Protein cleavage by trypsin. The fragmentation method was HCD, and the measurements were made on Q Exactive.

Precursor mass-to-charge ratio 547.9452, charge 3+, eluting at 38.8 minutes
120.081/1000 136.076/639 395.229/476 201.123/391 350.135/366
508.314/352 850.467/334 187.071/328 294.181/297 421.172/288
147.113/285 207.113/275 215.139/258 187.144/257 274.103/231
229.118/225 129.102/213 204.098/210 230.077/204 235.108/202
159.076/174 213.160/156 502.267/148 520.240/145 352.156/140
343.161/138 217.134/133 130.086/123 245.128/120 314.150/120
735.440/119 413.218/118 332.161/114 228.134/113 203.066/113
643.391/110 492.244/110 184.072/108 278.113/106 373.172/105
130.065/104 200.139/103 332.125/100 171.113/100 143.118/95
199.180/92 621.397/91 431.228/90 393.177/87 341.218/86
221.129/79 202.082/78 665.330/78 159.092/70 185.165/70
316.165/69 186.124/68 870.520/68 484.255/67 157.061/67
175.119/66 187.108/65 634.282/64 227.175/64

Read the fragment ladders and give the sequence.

A neutral mass of 1640.814 Da follows from the precursor at m/z 547.9452 with charge 3+.

y series, read from the C-terminus, beginning at water plus a proton (19.018):
y1 147.113: +128.095 = K
y2 294.181: +147.068 = F
y3 395.229: +101.048 = T
y4 508.314: +113.085 = L/I
y5 621.397: +113.083 = L/I
y6 735.440: +114.043 = N
y7 850.467: +115.027 = D
From the final y ion to the whole peptide (MH+): 791.35 = a stretch that the mass alone does not identify

In the b series, reading runs from the N-terminus and begins at a proton (1.007):
b2 235.108: +234.101 = perhaps A + Y, or F + S, or H + P (order unknown)
b3 350.135: +115.027 = D
b4 421.172: +71.037 = A
b5 520.240: +99.068 = V
b6 634.282: +114.042 = N

Given the precursor mass, the b ion at 634.282 and the y ion at 850.467 break bonds that are 158.08 apart: perhaps A + S, or G + T (order unknown)

So far the sequence reads [234.101 Da]DAVN[158.08 Da]DNLLTFK, with masses in place of the unread parts. Read L as L or I.

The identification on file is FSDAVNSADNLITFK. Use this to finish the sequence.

234.101 = FS (calculated 234.100)
158.08 = SA (calculated 158.069)
Peptide mass: 1640.805 Da (calculated).

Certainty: confident, 99%
Peak identities:
m/z 120.08: imm. F
m/z 395.23: y3
m/z 350.14: b3
m/z 508.31: y4
m/z 850.47: y7
m/z 187.07: internal DA
m/z 294.18: y2
m/z 421.17: b4
m/z 147.11: y1
m/z 207.11: a2
m/z 215.14: internal IT
m/z 187.14: internal IT-CO
m/z 274.10: internal SDA
m/z 129.10: y1-H2O
m/z 230.08: internal DN
m/z 235.11: b2
m/z 159.08: internal SA
m/z 520.24: b5
m/z 343.16: internal DNL
m/z 130.09: y1-NH3
m/z 735.44: y6
m/z 228.13: internal NL
m/z 203.07: internal SD
m/z 492.24: a5
m/z 184.07: internal NS-H2O
m/z 373.17: internal SDAV
m/z 200.14: internal NL-CO
m/z 332.13: b3-H2O
m/z 171.11: internal AV
m/z 143.12: internal AV-CO
m/z 199.18: internal LI-CO
m/z 621.40: y5
m/z 393.18: a4
m/z 341.22: internal NLI
m/z 202.08: internal NS
m/z 634.28: b6
m/z 227.18: internal LI